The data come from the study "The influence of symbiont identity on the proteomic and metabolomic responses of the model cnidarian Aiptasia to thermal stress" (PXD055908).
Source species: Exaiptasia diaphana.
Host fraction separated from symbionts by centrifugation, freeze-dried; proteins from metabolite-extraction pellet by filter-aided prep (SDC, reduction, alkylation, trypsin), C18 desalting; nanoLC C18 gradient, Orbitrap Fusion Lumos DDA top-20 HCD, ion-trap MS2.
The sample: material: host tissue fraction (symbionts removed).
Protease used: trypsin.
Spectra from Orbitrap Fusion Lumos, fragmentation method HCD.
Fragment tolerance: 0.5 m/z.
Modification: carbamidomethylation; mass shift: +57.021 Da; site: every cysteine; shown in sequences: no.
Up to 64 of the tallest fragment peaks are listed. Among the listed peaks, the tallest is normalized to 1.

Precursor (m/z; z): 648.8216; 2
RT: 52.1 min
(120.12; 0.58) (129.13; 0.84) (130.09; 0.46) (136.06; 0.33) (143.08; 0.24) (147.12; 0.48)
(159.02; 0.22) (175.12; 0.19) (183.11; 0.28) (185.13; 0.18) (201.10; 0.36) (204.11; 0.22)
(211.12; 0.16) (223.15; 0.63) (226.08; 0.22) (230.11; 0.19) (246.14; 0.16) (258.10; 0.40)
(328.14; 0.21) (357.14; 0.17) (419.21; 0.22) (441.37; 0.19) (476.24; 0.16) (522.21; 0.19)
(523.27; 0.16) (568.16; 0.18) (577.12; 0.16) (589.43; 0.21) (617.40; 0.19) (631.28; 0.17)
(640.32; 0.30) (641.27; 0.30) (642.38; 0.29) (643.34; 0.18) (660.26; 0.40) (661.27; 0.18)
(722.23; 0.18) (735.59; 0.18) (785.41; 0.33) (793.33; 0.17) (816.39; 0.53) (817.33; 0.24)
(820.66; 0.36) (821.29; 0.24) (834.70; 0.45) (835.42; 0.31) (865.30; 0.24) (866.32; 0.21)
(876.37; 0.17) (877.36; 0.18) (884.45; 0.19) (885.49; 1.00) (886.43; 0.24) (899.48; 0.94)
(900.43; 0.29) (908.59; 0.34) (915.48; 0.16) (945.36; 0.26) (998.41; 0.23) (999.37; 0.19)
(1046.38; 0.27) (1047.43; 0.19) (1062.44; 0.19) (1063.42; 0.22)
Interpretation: SYTGDIAIDDVK
Posterior probability: 99%
Modified residues: none
Calculated mass: 1295.6245 Da
Share of listed intensity explained: 23%
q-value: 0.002
Organism: Exaiptasia diaphana
Measured neutral mass: 1295.629 Da
Residues the ladder does not order: S1-Y2, G4-I6
Labelled peaks:
129.13 y1-H2O
223.15 a2
147.12 y1
660.26 y6
136.06 imm(Y)
1046.38 y10
945.36 y9
821.29 b8
589.43 y5
1047.43 y10 iso1
661.27 y6 iso1
476.24 y4
246.14 y2